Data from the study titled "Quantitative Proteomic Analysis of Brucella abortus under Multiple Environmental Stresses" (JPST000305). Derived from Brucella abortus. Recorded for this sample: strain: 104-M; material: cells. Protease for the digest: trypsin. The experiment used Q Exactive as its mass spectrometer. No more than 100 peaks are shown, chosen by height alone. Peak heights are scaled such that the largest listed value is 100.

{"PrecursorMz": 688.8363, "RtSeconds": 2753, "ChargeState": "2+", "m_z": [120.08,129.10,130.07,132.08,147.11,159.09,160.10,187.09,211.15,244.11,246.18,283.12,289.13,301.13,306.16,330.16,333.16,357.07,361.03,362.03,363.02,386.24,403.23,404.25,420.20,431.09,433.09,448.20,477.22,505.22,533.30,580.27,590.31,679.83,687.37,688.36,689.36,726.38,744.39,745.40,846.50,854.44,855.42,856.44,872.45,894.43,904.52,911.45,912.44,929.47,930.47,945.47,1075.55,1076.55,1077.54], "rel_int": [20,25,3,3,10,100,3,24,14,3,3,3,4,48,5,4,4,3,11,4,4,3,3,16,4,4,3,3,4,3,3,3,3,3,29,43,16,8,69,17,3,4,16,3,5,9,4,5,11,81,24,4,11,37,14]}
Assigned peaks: y1 = 147.11; y2 = 246.18; y4 = 404.25; y5 = 533.30; y6 = 590.31; y8 = 744.39; y9 = 872.45; y10 = 929.47; y11 = 1076.55; b3 = 301.13; b4 = 448.20; b5 = 505.22; y1-H2O = 129.10; y4-H2O = 386.24; y8-H2O = 726.38; y9-H2O = 854.44; y9-NH3 = 855.42; y10-H2O = 911.45; y10-NH3 = 912.44; b3-H2O = 283.12; a4 = 420.20; a5 = 477.22; parent-H2O^2 = 679.83; int GW = 244.11; int FGQ = 333.16; immonium F = 120.08; immonium W = 159.09; immonium W isotope = 160.10; y8 isotope = 745.40; y10 isotope = 930.47
Assignment: GGWFGQGPGEGTVK
Confidence: 99%
Formula: C62H89N17O19
Monoisotopic mass: 1375.6521 Da
Error: +4.3 ppm
Share of listed intensity explained: 70%
Cleavages seen: 9 of 13
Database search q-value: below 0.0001
From protein: Probable peptidoglycan glycosyltransferase FtsW (ftsW, Q57C77)
Location: 241-254
Residues whose order the peaks leave open: G1-W3, G7-P8, G11-T12